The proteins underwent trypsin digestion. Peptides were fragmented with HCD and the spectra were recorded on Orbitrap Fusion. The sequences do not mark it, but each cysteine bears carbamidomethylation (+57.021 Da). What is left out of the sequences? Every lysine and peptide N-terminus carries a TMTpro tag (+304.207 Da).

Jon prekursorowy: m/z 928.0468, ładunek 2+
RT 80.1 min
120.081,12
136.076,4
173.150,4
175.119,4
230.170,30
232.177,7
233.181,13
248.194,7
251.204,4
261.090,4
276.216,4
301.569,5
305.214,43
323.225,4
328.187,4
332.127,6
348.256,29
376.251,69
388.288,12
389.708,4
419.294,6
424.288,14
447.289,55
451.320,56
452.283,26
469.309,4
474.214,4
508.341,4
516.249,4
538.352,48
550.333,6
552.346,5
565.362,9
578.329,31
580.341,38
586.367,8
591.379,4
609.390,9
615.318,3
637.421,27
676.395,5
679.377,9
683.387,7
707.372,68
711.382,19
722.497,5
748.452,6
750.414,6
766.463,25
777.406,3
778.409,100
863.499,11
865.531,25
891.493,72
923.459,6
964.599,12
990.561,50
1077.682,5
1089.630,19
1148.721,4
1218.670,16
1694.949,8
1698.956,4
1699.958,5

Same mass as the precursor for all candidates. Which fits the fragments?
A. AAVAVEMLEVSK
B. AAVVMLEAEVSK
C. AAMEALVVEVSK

C, which is AAMEALVVEVSK.

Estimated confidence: 99%
What each peak is: 261.090 ME internal, 305.214 intact tag, 328.187 VVE internal, 332.127 AME internal, 348.256 a1, 376.251 b1, 419.294 a2, 447.289 b2, 451.320 y1, 538.352 y2, 550.333 a3, 578.329 b3, 637.421 y3, 679.377 a4, 707.372 b4, 748.452 y4-H2O, 750.414 a5, 766.463 y4, 778.409 b5, 863.499 a6, 865.531 y5, 891.493 b6, 964.599 y6, 990.561 b7, 1077.682 y7, 1089.630 b8, 1148.721 y8, 1218.670 b9